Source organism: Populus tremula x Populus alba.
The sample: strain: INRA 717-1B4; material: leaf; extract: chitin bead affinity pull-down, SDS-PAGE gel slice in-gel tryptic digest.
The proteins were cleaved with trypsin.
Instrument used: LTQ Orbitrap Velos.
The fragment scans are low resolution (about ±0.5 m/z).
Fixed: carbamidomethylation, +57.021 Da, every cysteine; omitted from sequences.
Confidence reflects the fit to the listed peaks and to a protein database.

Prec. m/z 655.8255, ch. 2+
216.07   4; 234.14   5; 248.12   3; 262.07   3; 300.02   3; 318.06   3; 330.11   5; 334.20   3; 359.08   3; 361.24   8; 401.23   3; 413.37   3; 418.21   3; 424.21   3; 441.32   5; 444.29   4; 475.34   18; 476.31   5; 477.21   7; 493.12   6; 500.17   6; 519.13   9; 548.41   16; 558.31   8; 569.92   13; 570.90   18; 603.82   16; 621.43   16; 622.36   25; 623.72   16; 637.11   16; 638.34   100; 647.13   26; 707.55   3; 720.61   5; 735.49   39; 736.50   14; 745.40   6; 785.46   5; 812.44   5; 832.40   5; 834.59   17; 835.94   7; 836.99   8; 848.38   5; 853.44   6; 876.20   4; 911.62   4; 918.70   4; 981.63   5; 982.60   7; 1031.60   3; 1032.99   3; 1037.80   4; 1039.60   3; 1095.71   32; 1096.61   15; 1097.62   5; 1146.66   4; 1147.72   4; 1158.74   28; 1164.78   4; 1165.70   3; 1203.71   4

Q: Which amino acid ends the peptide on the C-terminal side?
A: Lysine, i.e. K.

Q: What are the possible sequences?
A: {"SQNM[Oxidation]VLM[Oxidation]GGLTK": 0.99}

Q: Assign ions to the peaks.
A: 248.12 is y_2 | 361.24 is y_3 | 418.21 is y_4 | 475.34 is y_5 | 622.36 is y_6 | 735.49 is y_7 | 834.59 is y_8 | 981.63 is y_9 | 1095.71 is y_10 | 216.07 is b_2 | 330.11 is b_3 | 477.21 is b_4 | 401.23 is y_4-NH3 | 558.31 is b_5-H2O | 1146.66 is b_11-H2O | 548.41 is y_10^2+ or a_5 | 647.13 is prec-H2O^2+ | 476.31 is y_5 iso1 | 736.50 is y_7 iso1 | 1096.61 is y_10 iso1

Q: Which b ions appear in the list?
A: b2, b3 and b4.

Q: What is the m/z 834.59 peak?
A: At m/z 834.59: y_8, corresponding to the last 8 residues (VLMGGLTK), charge 1+.

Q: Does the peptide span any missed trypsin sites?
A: Missed cleavages: none.